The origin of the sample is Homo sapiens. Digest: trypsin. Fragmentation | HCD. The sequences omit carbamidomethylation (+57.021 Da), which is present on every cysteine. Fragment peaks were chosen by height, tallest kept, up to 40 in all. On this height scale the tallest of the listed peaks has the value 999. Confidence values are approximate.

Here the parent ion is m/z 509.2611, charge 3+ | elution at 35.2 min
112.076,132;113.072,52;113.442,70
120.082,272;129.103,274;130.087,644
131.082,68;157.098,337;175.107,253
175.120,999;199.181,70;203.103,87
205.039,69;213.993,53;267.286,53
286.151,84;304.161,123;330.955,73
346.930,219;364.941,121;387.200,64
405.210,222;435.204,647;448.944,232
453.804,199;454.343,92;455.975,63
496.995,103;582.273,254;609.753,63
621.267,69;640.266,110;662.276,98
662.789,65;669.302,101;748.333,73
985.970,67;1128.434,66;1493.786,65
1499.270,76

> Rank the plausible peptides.
KLLVSDSNSFMER
Certainty: firm

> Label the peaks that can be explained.
175.120 [y1], 435.204 [y3], 120.082 [imm(F)], 582.273 [y4], 304.161 [y2], 669.302 [y5], 454.343 [b4], 286.151 [y2-H2O]

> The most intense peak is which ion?
m/z: 175.120 | Ion: y1 | Description: the last residue (R), charge 1+

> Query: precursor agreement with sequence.
The mass error is +0.6 ppm, as the calculated m/z is 509.2608.

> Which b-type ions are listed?
b4.

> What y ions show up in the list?
y1, y2, y3, y4 and y5.